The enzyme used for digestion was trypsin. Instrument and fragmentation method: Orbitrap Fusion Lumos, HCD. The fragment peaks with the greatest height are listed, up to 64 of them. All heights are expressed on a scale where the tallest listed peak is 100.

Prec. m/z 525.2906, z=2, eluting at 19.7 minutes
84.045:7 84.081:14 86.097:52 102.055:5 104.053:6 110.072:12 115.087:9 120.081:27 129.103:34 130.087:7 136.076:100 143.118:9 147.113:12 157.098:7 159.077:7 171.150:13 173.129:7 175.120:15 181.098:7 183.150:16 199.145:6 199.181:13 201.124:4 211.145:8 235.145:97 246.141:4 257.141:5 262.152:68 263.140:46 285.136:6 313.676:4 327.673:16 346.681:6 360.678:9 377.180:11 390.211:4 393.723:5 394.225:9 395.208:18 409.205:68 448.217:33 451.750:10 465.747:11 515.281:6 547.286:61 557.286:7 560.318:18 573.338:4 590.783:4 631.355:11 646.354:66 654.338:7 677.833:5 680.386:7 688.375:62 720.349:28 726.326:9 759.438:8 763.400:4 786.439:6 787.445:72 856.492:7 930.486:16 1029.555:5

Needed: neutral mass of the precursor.
Neutral mass: 1048.567 Da; formula: (m/z − 1.00728) × 2.

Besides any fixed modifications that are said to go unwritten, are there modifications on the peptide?
No modifications to list.

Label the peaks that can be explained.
{"y1+ +R": 175.120, "y3+ +NT": 390.211, "y5+ +GI": 560.318, "y6+ +A": 631.355, "y7+ +G": 688.375, "y8+ +V": 787.445, "y8++": 394.225, "b2+ +YV": 263.140, "b6+": 547.286, "a2+": 235.145, "internal VG-CO": 129.103, "internal VG": 157.098, "internal VV-CO": 171.150, "internal VV": 199.145, "L/I immonium": 86.097, "Y immonium": 136.076}

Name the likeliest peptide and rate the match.
YVVGAGINTR
Probability: 99%
Further peaks fit a co-eluting peptide: KGHAYYPIVVADSR/3 at m/z 525.95, with y2+ 262.152, y3+ 377.180, y4+ 448.217, b5+ 557.286, y6+ 646.354, b6+ 720.349, y7+ 759.438, y8+ 856.492, b8+ 930.486, b9+ 1029.555